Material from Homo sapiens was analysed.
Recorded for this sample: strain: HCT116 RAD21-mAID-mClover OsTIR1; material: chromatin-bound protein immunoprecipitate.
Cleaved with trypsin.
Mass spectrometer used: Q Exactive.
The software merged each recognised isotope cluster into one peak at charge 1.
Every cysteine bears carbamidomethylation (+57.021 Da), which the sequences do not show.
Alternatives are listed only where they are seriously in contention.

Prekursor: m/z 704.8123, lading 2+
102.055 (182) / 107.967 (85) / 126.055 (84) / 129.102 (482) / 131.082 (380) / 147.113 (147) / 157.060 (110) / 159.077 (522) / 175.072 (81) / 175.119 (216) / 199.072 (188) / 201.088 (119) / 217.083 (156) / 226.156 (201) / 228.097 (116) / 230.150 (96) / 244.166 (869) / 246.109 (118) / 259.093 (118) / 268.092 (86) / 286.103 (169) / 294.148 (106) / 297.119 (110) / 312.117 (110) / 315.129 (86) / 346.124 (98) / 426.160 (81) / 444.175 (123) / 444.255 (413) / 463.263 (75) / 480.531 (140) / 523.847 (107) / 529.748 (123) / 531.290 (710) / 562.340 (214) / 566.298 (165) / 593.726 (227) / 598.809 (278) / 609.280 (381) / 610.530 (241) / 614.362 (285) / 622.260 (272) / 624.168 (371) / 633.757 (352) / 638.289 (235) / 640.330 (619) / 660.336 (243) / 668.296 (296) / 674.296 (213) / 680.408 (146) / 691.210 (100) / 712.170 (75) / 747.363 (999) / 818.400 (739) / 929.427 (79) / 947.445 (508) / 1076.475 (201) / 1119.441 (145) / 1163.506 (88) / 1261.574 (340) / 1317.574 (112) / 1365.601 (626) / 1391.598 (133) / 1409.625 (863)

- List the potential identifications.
  SASSEEASESPTAR (confident)

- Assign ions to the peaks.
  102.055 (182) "imm. E" / 107.967 (85) "unassigned" / 126.055 (84) "unassigned" / 129.102 (482) "unassigned" / 131.082 (380) "a2" / 147.113 (147) "unassigned" / 157.060 (110) "unassigned" / 159.077 (522) "b2" / 175.072 (81) "unassigned" / 175.119 (216) "y1" / 199.072 (188) "unassigned" / 201.088 (119) "unassigned" / 217.083 (156) "unassigned" / 226.156 (201) "unassigned" / 228.097 (116) "b3-H2O" / 230.150 (96) "unassigned" / 244.166 (869) "unassigned" / 246.109 (118) "b3" / 259.093 (118) "unassigned" / 268.092 (86) "unassigned" / 286.103 (169) "unassigned" / 294.148 (106) "unassigned" / 297.119 (110) "unassigned" / 312.117 (110) "unassigned" / 315.129 (86) "b4-H2O" / 346.124 (98) "int(SEE)" / 426.160 (81) "unassigned" / 444.175 (123) "b5-H2O" / 444.255 (413) "y4" / 463.263 (75) "unassigned" / 480.531 (140) "unassigned" / 523.847 (107) "unassigned" / 529.748 (123) "y10-H2O 2+" / 531.290 (710) "y5" / 562.340 (214) "unassigned" / 566.298 (165) "unassigned" / 593.726 (227) "unassigned" / 598.809 (278) "unassigned" / 609.280 (381) "unassigned" / 610.530 (241) "unassigned" / 614.362 (285) "unassigned" / 622.260 (272) "unassigned" / 624.168 (371) "unassigned" / 633.757 (352) "unassigned" / 638.289 (235) "unassigned" / 640.330 (619) "unassigned" / 660.336 (243) "y6" / 668.296 (296) "unassigned" / 674.296 (213) "unassigned" / 680.408 (146) "unassigned" / 691.210 (100) "unassigned" / 712.170 (75) "unassigned" / 747.363 (999) "y7" / 818.400 (739) "y8" / 929.427 (79) "y9-H2O" / 947.445 (508) "y9" / 1076.475 (201) "unassigned" / 1119.441 (145) "unassigned" / 1163.506 (88) "unassigned" / 1261.574 (340) "unassigned" / 1317.574 (112) "unassigned" / 1365.601 (626) "unassigned" / 1391.598 (133) "unassigned" / 1409.625 (863) "unassigned"

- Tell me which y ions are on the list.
  y1, y4, y5, y6, y7, y8 and y9.

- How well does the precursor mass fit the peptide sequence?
  The m/z calculates to 704.8130, so the error is -0.9 ppm.

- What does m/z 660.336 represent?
  What appears at m/z 660.336 is y6, namely the last 6 residues (ESPTAR), charge 1+.

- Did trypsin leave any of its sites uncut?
  It has none.